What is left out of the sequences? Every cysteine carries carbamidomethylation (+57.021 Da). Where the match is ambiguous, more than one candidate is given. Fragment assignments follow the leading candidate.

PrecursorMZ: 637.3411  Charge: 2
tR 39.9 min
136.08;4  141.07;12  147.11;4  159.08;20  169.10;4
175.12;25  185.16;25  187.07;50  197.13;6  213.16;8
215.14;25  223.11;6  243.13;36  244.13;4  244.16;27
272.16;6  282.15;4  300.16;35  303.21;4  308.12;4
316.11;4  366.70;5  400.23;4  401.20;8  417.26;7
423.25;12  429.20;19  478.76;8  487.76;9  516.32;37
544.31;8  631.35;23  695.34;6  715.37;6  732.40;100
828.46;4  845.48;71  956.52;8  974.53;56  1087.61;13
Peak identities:
* 175.12 = y1 +R
* 303.21 = y2 +K
* 417.26 = y3 +N
* 516.32 = y4 +V
* 631.35 = y5 +D
* 732.40 = y6 +T
* 366.70 = y6^2
* 845.48 = y7 +I
* 423.25 = y7^2
* 974.53 = y8 +E
* 487.76 = y8^2
* 1087.61 = y9 +L
* 544.31 = y9^2
* 187.07 = b2 +GE
* 300.16 = b3 +L
* 429.20 = b4 +E
* 400.23 = y3-NH3
* 715.37 = y6-NH3
* 828.46 = y7-NH3
* 956.52 = y8-H2O
* 478.76 = y8-H2O^2
* 282.15 = b3-H2O
* 159.08 = a2
* 272.16 = a3
* 401.20 = a4
* 197.13 = int(IT-H2O)
* 215.14 = int(IT)
* 243.13 = int(EL)
Call: GELEITDVNKR
Match confidence: 99%
Next best: none in contention
PTMs: none
Chemical formula: C53H92N16O20
Monoisotopic mass: 1272.6674 Da
Error: +0.2 ppm
Backbone bonds with an ion: 9 of 10
Protein match: Glucose-1-phosphate thymidylyltransferase (rfbA, Q1LJS0)
Organism: Cupriavidus metallidurans
Precursor neutral mass: 1272.668 Da
Residues whose order the peaks leave open: G1-E2

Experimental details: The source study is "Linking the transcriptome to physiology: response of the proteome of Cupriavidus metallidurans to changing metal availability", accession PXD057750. Sample organism: Cupriavidus metallidurans CH34. Protease for the digest: trypsin. Which instrument and fragmentation? Orbitrap Exploris 480 and HCD.